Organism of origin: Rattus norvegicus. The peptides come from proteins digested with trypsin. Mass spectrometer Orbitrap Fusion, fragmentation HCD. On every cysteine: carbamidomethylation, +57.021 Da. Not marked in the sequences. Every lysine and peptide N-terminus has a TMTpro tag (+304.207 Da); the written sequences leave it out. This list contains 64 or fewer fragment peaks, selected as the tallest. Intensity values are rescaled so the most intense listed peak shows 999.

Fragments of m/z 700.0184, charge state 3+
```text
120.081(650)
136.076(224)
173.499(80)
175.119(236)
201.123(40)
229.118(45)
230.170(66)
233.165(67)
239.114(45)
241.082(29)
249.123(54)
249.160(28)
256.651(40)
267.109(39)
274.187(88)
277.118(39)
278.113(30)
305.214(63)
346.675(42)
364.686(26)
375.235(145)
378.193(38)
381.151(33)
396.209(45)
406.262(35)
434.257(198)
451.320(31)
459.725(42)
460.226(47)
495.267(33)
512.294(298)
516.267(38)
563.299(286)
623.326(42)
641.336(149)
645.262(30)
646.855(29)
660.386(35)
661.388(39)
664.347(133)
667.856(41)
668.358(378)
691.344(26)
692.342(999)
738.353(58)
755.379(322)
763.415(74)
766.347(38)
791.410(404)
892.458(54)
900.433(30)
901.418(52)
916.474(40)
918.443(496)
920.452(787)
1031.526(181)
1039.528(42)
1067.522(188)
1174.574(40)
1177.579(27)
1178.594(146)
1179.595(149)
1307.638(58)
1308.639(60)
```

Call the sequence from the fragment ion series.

The precursor, m/z 700.0184 with charge state 3+, has neutral mass 2097.033 Da.

For the y series, read from the C-terminus and start from water plus a proton (19.018):
y1 175.119: +156.101 = R
y2 274.187: +99.068 = V
y3 375.235: +101.048 = T
y4 512.294: +137.059 = H
y5 641.336: +129.042 = E
y6 755.379: +114.043 = N
y7 918.443: +163.064 = Y
y8 1031.526: +113.083 = L/I
y9 1178.594: +147.068 = F
y10 1307.638: +129.044 = E
MH+ exceeds the last y ion by 790.40, corresponding to an unassigned stretch

Take a proton (1.007) as the start and read the b series from the N-terminus:
b1 434.257: +433.250 = E with the terminal +304.21
b2 563.299: +129.042 = E
b3 692.342: +129.043 = E
b4 791.410: +99.068 = V
b5 920.452: +129.042 = E
b6 1067.522: +147.070 = F

Sequence matched: EEEVEFLYNEHTVR (theoretical mass 2097.034 Da). The steps do not tell L from I, so the letters chosen there are not shown by the ladders.

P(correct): 99%
Labelled peaks: 175.119 y1 | 274.187 y2 | 375.235 y3 | 512.294 y4 | 256.651 y4 2+ | 641.336 y5 | 755.379 y6 | 378.193 y6 2+ | 918.443 y7 | 459.725 y7 2+ | 1031.526 y8 | 516.267 y8 2+ | 1178.594 y9 | 1307.638 y10 | 434.257 b1 | 563.299 b2 | 692.342 b3 | 791.410 b4 | 920.452 b5 | 1067.522 b6 | 495.267 y4-NH3 | 623.326 y5-H2O | 738.353 y6-NH3 | 900.433 y7-H2O | 901.418 y7-NH3 | 406.262 a1 | 664.347 a3 | 763.415 a4 | 892.458 a5 | 1039.528 a6 | 201.123 TV internal | 229.118 EV internal | 239.114 HT internal | 249.123 EF-CO internal | 267.109 EH internal | 277.118 EF internal | 278.113 YN internal | 381.151 NEH internal | 120.081 imm F | 136.076 imm Y | 305.214 tag ion | 460.226 y7 2+ iso1 | 1179.595 y9 iso1 | 1308.639 y10 iso1